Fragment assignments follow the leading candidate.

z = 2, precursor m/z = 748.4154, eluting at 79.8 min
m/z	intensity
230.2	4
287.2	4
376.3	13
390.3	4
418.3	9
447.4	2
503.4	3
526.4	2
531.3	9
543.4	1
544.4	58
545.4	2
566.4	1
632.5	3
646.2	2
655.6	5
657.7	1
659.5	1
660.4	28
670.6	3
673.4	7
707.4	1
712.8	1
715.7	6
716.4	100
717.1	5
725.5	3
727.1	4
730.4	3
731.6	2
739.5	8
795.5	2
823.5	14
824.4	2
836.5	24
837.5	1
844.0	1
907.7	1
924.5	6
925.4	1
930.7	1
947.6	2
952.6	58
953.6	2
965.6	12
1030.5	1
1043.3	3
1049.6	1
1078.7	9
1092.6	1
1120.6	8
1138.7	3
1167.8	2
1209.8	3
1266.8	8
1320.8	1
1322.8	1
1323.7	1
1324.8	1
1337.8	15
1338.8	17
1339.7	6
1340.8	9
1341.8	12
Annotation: y1 376.3, y2 447.4, y3 544.4, y4 673.4, y5 836.5, y6 965.6, y7 1078.7, y8 1209.8, b1 287.2, b2 418.3, b3 531.3, b4 660.4, b5 823.5, b6 952.6, b7 1049.6, b8 1120.6, y4-H2O 655.6, y6-H2O 947.6, a2 390.3, a3 503.4, a4 632.5, a6 924.5, p-H2O^2+ 739.5, y3 M+1 545.4, b5 M+1 824.4, y5 M+1 837.5, b6 M+1 953.6
Rank 1: [TMT6plex]-GMLEYEPAK[TMT6plex] [0.99]
Theoretical neutral mass: 1494.8158 Da; Error: +0.3 ppm; Bond coverage: 8 of 8; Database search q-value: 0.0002; Organism: Homo sapiens; Neutral mass: 1494.816 Da; Order not shown by the fragments: none

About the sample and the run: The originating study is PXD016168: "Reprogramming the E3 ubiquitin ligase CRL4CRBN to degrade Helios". The sample originates from Homo sapiens. Conditions of this sample: run type: fraction series; strain: Jurkat; material: cells; health: T-cell acute lymphoblastic leukemia cell line; time: 4 hours; tmt channels: vehicle (DMSO) x3, ALV1 1 µM, ALV2 1 µM; fraction: 16. The protein sample was treated with trypsin for digestion. The fragmentation method was CID, and the measurements were made on Orbitrap Fusion Lumos. Expect fragment mass errors of up to 0.5 m/z.